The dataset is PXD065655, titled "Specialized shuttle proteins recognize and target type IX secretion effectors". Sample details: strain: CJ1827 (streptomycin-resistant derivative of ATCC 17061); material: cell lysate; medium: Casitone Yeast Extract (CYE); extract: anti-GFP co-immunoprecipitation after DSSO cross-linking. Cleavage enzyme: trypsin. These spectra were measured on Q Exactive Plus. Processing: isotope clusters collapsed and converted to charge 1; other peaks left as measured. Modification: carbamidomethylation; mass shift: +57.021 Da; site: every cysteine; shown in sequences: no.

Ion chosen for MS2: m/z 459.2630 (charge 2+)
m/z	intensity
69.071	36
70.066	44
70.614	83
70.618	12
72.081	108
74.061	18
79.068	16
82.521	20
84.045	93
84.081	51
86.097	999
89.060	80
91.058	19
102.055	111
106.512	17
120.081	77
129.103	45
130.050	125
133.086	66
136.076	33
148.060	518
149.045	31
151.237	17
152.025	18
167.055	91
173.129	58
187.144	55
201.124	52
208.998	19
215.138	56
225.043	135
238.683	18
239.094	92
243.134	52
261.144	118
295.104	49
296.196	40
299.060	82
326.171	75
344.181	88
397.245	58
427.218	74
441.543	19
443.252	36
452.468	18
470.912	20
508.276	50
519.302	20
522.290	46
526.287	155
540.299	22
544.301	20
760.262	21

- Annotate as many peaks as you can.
  72.081 [immonium V]; 74.061 [immonium T]; 84.045 [immonium E-H2O]; 86.097 [immonium L/I]; 102.055 [immonium E]; 130.050 [y_1-H2O]; 148.060 [y_1]; 173.129 [a_2]; 187.144 [internal-TI-CO]; 201.124 [b_2]; 215.138 [internal-TI]; 243.134 [y_2-H2O]; 261.144 [y_2]; 296.196 [b_3-H2O]; 326.171 [internal-TIE-H2O]; 344.181 [internal-TIE]; 443.252 [b_4]; 526.287 [b_5-H2O]; 544.301 [b_5]

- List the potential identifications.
  VTIETIIE
P(correct): 0.99

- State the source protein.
  Probable endolytic peptidoglycan transglycosylase RlpA (rlpA, A0A1M6P305), residues 156 to 163.

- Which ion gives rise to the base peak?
  The peak at m/z 86.097 belongs to immonium L/I, i.e. the immonium ion of leucine or isoleucine.